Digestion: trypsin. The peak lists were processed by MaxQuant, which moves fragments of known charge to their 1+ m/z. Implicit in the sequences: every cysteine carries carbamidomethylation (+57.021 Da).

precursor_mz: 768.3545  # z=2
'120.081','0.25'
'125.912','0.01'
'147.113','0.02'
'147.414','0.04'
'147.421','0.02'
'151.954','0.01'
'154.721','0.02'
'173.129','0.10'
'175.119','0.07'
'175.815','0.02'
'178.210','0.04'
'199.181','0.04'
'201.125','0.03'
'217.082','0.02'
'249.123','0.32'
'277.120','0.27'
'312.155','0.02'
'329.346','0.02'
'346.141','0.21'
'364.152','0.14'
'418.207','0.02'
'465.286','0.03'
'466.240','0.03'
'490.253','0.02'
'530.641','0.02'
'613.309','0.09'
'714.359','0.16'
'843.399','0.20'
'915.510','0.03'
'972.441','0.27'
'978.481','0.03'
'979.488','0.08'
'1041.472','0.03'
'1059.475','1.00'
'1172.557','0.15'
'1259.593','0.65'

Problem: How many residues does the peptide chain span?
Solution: Length: 13 residues.

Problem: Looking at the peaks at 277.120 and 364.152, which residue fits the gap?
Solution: Observed difference: 87.032. Matching residue: serine (S). Residue mass: 87.032.

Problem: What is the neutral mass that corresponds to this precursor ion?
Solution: 1534.694 Da = 2 × (m/z − 1.00728).

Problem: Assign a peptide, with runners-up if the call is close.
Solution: FESISEETFGSFR [very high, 99%]

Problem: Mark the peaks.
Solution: 120.081 [imm. F], 173.129 [internal-SI-CO], 175.119 [y1], 201.125 [internal-SI], 217.082 [internal-ES], 249.123 [a2], 277.120 [b2], 346.141 [b3-H2O], 364.152 [b3], 466.240 [y4], 613.309 [y5], 714.359 [y6], 843.399 [y7], 972.441 [y8], 1041.472 [y9-H2O], 1059.475 [y9], 1172.557 [y10], 1259.593 [y11]

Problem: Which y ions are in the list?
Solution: y1, y4, y5, y6, y7, y8, y9, y10 and y11.

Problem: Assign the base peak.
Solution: The ion observed at m/z 1059.475 is y9. It represents the last 9 residues (SEETFGSFR), charge 1+.

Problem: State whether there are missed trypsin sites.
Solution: Count: 0.

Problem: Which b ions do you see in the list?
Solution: b2 and b3.